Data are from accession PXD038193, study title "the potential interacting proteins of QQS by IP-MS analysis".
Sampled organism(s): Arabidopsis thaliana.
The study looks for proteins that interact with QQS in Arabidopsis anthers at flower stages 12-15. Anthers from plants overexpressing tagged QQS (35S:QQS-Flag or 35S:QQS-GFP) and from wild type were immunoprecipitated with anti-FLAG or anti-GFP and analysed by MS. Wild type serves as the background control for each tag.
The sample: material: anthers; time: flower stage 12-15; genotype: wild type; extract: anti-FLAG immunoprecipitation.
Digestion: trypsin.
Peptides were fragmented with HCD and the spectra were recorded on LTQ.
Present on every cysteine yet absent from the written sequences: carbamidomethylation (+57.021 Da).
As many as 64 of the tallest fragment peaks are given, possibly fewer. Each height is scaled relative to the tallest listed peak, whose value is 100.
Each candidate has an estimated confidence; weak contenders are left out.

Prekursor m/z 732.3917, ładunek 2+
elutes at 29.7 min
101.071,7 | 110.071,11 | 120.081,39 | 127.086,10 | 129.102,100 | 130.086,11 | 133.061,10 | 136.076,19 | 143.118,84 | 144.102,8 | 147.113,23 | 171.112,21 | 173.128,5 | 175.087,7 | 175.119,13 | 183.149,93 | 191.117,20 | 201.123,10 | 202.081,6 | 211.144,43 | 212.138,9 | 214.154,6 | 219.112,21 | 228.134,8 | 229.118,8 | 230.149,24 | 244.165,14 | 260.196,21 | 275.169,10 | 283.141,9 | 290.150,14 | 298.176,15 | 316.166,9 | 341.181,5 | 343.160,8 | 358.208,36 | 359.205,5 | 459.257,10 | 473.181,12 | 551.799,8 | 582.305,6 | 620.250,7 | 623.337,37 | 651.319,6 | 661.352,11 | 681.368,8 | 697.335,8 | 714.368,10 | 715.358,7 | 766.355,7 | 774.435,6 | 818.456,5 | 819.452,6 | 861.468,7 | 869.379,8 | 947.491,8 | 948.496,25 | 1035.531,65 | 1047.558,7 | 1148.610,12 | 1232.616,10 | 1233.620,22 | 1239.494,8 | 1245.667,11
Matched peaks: immonium F at 120.081, y1-H2O at 129.102, y1-NH3 at 130.086, y1 at 147.113, a2 at 191.117, b2 at 219.112, PIS internal at 298.176, b3 at 316.166, y3-NH3 at 341.181, y3 at 358.208, y4 at 459.257, y12++ at 623.337, y6 at 661.352, y7 at 774.435, y8 at 861.468, y9 at 948.496, y10 at 1035.531, y11 at 1148.610, y12 at 1245.667
Top candidate: FAPISSSLTTTPNK
Confidence in the match: 99%
Theoretical neutral mass: 1462.7668 Da; Mass error: +1.4 ppm; Measured neutral mass: 1462.769 Da